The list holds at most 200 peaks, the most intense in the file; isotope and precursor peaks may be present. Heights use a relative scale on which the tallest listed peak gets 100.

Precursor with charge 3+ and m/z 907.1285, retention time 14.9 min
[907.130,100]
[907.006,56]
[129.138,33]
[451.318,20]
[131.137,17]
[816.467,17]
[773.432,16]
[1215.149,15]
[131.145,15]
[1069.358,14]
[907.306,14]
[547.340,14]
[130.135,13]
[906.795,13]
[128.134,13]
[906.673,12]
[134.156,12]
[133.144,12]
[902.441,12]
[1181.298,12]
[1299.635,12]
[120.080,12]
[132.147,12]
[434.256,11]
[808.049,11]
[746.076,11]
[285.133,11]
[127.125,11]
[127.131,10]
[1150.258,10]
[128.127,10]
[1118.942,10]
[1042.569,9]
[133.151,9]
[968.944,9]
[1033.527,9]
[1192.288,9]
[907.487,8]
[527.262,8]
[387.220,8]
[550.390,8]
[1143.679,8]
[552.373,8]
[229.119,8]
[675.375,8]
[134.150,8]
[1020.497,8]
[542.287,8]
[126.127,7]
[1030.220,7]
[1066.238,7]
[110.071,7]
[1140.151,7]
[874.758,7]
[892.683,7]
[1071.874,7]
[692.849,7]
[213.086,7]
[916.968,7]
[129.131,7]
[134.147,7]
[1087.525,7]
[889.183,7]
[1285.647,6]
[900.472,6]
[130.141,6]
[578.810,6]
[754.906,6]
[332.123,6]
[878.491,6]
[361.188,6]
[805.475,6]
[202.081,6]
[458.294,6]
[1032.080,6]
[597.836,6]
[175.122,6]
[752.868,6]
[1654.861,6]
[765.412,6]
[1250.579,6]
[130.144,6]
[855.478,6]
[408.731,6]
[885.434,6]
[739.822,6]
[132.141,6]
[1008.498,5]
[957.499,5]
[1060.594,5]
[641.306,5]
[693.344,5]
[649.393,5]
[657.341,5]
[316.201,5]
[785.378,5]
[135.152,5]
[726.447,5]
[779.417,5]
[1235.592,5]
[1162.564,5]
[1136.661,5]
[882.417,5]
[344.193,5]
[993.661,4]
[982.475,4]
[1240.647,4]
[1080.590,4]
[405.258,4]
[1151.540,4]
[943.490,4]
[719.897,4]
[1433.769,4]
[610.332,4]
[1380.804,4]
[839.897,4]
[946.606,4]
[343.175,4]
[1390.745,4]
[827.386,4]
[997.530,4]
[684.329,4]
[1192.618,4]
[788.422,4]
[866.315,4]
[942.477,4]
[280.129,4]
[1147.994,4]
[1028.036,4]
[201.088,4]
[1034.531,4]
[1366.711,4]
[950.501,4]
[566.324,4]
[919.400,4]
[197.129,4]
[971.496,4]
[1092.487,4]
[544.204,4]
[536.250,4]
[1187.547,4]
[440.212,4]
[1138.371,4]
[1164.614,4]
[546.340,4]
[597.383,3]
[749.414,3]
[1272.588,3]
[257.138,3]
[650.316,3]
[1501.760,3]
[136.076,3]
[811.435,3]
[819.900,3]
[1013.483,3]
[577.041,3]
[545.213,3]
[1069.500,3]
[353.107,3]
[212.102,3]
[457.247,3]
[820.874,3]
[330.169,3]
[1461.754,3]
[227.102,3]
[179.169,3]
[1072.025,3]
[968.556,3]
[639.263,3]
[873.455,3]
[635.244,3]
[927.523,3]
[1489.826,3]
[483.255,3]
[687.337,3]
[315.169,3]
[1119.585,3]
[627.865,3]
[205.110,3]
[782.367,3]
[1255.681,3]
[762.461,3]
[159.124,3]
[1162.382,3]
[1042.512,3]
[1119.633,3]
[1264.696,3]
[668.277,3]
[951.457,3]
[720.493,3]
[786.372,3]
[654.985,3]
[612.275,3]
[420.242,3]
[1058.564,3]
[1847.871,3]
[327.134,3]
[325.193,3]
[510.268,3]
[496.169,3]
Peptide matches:
- [+304.2071]-ELPEVTNSVFHEINMWVSQR (probable)
Monoisotopic mass: 2718.3760 Da
Backbone bonds with an ion: 10 of 19
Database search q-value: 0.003
Protein match: Monoglyceride lipase (MGLL, Q99685)
Residues: 274-293
Peak identities: 175.122: y1 | 1033.527: y8 | 1162.564: y9 | 1299.635: y10 | 650.316: y10^2 | 1847.871: y15 | 434.256: b1 | 547.340: b2 | 773.432: b4 | 779.417: b11^2 | 900.472: b13^2 | 957.499: b14^2 | 657.341: y5-18 | 902.441: y7-18 | 641.306: y10-18^2 | 1255.681: b9-18 | 907.130: precursor^3 | 110.071: imm(H) | 120.080: imm(F) | 126.127: tag reporter | 127.125: tag reporter | 127.131: tag reporter | 128.127: tag reporter | 128.134: tag reporter | 129.131: tag reporter | 129.138: tag reporter | 130.135: tag reporter | 130.141: tag reporter | 130.144: tag reporter | 131.137: tag reporter | 131.145: tag reporter | 132.141: tag reporter | 132.147: tag reporter | 133.144: tag reporter | 133.151: tag reporter | 134.147: tag reporter | 134.150: tag reporter | 134.156: tag reporter | 135.152: tag reporter | 1034.531: y8 isotope

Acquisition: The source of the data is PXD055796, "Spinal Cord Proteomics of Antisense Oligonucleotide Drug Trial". The analysed material came from Homo sapiens. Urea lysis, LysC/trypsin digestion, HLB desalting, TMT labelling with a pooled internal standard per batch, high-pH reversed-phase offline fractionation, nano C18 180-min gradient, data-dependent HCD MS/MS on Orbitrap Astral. Peptides were produced with trypsin as the protease. Spectra were recorded on Orbitrap Astral using HCD fragmentation.